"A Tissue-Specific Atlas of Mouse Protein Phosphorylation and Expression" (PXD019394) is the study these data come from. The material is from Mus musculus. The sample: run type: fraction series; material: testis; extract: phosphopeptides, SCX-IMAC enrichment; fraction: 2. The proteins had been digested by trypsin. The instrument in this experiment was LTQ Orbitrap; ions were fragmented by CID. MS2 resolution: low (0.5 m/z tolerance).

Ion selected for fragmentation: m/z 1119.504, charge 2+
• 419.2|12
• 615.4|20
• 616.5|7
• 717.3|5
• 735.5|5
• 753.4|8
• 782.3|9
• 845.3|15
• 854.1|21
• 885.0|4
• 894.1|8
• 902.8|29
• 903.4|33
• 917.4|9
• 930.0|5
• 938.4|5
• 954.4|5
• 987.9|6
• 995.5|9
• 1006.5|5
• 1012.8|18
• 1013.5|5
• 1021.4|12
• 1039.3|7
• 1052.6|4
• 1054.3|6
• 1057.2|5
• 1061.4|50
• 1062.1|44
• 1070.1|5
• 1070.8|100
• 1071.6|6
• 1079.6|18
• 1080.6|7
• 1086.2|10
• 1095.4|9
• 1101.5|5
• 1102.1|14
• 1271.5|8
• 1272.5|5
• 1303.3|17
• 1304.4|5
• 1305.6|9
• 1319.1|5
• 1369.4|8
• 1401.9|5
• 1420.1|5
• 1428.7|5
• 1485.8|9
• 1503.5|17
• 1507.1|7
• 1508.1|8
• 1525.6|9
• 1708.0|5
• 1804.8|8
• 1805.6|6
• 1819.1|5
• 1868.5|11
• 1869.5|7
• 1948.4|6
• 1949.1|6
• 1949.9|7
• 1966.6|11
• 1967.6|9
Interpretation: TFGGAPGFSLGS(ph)PLSS(ph)PVFPR (fairly high)
Mods: phosphorylation on S12 and phosphorylation on S16; Chemical formula: C97H146N24O33P2; Calculated monoisotopic mass: 2236.9959 Da; Cleavages seen: 11 of 20; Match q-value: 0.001; Source protein: Desmin (Des, P31001); Position in protein: 17-37; Neutral mass: 2236.993 Da; Order taken from the database: T1-F2, P6-F8, S9-L10, G11-S12, P13-L14, P17-V18, P20-R21
Matched peaks: precursor-H3PO4++ 1070.8; b12-H3PO4 1061.4; y16++ 902.8; y16-H3PO4++ or y15++ 854.1; y5 615.4; y9 1079.6; y11 1303.3; y13 1503.5; y15-H2O++ 845.3; y3 419.2; b19 1966.6; b16-H3PO4 1525.6; b19 isotope 1967.6; b10-H2O 917.4; y6 782.3; y19++ 995.5; y16 1804.8; b14-H3PO4 1271.5; b14 1369.4; y9 isotope 1080.6; y5 isotope 616.5; y16 isotope 1805.6; y11 isotope 1304.4; y17++ 938.4; a15 1428.7; b8 735.5; b8-H2O 717.3; b14-H3PO4 isotope 1272.5